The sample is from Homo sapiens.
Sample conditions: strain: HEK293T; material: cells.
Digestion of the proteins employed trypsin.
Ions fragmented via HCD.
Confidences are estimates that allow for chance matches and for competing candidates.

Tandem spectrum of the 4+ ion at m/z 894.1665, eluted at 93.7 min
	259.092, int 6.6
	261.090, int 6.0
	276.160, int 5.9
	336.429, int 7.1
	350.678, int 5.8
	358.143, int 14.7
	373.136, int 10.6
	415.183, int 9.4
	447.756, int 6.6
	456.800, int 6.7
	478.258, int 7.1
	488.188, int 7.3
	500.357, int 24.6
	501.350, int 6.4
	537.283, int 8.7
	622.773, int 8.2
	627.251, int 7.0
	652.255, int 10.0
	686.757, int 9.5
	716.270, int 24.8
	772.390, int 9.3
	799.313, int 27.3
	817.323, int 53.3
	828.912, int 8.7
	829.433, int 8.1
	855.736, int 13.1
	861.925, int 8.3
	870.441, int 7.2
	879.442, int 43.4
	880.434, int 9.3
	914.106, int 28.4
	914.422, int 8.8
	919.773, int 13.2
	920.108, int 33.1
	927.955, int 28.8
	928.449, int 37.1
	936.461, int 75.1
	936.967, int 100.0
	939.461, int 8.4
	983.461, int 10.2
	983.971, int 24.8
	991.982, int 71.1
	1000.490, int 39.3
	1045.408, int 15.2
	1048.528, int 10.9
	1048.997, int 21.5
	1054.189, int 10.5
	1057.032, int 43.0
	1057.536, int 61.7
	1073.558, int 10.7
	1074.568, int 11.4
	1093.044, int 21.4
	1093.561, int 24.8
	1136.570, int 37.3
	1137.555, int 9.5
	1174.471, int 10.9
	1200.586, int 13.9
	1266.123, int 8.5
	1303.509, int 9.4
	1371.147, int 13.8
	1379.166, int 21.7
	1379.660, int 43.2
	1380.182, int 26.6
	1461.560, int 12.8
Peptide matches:
- LADDADDTPMEESALQNTNNANGIWEEEPKKK [0.90]
Formula: C149H233N41O59S | Error: +4.4 ppm | Cleavages seen: 13 of 31 | Taxon: Homo sapiens | Observed mass: 3572.637 Da
Ion assignments: y4 = 500.357; y8 = 1073.558; y8^2 = 537.283; y14^2 = 828.912; y15^2 = 879.442; y16^2 = 936.461; y17^2 = 1000.490; y18^2 = 1057.032; y21^2 = 1200.586; y24^2 = 1379.166; y24^3 = 919.773; b4 = 415.183; b7 = 716.270; b8 = 817.323; b10 = 1045.408; b12 = 1303.509; b14 = 1461.560; y16-NH3^2 = 927.955; y17-NH3^2 = 991.982; y18-NH3^2 = 1048.528; b8-H2O = 799.313; internal EE = 259.092; internal ME = 261.090; internal PME = 358.143; internal ADDA = 373.136; y24^3 iso1 = 920.108; y16-NH3^2 iso1 = 928.449; y16^2 iso1 = 936.967; y18^2 iso1 = 1057.536; y8 iso1 = 1074.568; y24^2 iso1 = 1379.660